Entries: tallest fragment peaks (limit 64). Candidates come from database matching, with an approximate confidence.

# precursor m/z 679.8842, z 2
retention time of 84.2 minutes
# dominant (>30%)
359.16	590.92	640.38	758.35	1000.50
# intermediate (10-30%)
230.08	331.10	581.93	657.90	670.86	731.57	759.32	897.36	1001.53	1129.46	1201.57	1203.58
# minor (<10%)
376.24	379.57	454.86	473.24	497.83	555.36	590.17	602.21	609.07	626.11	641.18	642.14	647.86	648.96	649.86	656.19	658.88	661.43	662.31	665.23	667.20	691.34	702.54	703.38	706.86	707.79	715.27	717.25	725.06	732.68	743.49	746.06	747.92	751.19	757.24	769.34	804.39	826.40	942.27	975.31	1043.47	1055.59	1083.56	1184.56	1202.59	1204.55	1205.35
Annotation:
m/z 1000.50: y9
m/z 359.16: b1
m/z 670.86: precursor-18^2
m/z 331.10: a1
m/z 1001.53: y9 13C
m/z 897.36: b7
m/z 826.40: b6
m/z 1184.56: b9
m/z 590.17: y5
m/z 769.34: b5
m/z 656.19: b4
m/z 804.39: y7
m/z 555.36: b3
m/z 1083.56: b8
m/z 703.38: y6
m/z 1055.59: a8
Interpretation: (tmt)-EPVTLGAWTR [almost certain, 99%]
Formula: C59[13C]4H100N15[15N]O17
Theoretical neutral mass: 1357.7557 Da
Bonds covered: 8 of 9
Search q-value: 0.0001
From protein: Agrin (AGRN, O00468)
Position in protein: 1717-1726
Taxon: Homo sapiens
Measured neutral mass: 1357.754 Da
Order not shown by the fragments: P2-V3

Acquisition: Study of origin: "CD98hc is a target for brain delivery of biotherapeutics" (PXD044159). The sample material stems from Homo sapiens. Digest: trypsin. Acquisition: CID on Orbitrap Fusion. Low-resolution MS/MS; allow 0.5 m/z on fragment masses.